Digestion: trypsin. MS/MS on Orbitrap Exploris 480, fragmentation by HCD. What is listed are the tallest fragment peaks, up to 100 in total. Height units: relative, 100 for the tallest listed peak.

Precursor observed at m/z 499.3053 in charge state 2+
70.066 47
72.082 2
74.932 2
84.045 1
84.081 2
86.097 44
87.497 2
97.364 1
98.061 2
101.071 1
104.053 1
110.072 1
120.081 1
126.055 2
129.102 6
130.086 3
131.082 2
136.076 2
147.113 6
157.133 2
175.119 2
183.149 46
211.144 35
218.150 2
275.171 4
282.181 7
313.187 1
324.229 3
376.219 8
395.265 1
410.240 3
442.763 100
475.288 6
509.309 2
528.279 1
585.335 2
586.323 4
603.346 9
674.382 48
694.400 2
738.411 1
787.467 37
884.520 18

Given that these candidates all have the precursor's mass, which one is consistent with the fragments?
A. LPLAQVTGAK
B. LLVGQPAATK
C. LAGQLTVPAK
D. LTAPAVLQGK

LPLAQVTGAK, listed as A. Matching the b and y ions to the spectrum gives 13 for A, 3 for B, 4 for C and 3 for D.

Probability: 99%
Annotated peaks:
y1 147.113
y2 218.150
y3 275.171
y4 376.219
y5 475.288
y6 603.346
y7 674.382
y8 787.467
y9 884.520
y9++ 442.763
b2 211.144
b3 324.229
b4 395.265
y1-H2O 129.102
y1-NH3 130.086
y6-H2O 585.335
y6-NH3 586.323
a2 183.149
internal-PLA 282.181
internal-LAQ 313.187
internal-PLAQ 410.240
internal-PLAQV 509.309
imm P 70.066
imm V 72.082
imm Q-NH3 84.045
imm K-NH3 84.081
imm L/I 86.097
imm Q 101.071